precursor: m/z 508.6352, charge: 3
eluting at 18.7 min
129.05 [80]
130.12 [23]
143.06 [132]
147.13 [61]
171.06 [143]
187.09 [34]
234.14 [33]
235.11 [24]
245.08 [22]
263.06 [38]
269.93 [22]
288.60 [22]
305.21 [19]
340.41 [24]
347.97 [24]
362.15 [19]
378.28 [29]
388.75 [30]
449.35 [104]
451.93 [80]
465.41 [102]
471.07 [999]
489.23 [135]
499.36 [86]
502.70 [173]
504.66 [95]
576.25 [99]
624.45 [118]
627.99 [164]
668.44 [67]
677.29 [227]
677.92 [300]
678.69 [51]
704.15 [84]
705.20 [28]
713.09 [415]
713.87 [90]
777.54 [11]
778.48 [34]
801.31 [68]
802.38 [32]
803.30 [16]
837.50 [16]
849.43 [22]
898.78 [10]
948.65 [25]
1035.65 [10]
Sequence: VAVVRTPPKSPSASK
Reliability: 99%
Mods: none | Theoretical neutral mass: 1522.8831 Da | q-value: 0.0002 | Precursor neutral mass: 1522.884 Da
Peak assignments:
147.13: y1
234.14: y2
305.21: y3
489.23: y5
245.08: y5++
576.25: y6
288.60: y6++
801.31: y8
627.99: y12++
677.29: y13++
451.93: y13+++
713.09: y14++
171.06: b2
263.06: b5++
948.65: b9
1035.65: b10
129.05: y1-H2O
668.44: y13-H2O++
143.06: a2
704.15: y14-H2O++ or y7
502.70: precursor-H2O+++
802.38: y8 M+1

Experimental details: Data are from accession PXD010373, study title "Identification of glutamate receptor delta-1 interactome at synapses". organism=Mus musculus. Digestion was done with trypsin. Instrument: Orbitrap Fusion Lumos (fragmentation by HCD). Fragment masses are of low resolution, good to about 0.5 m/z.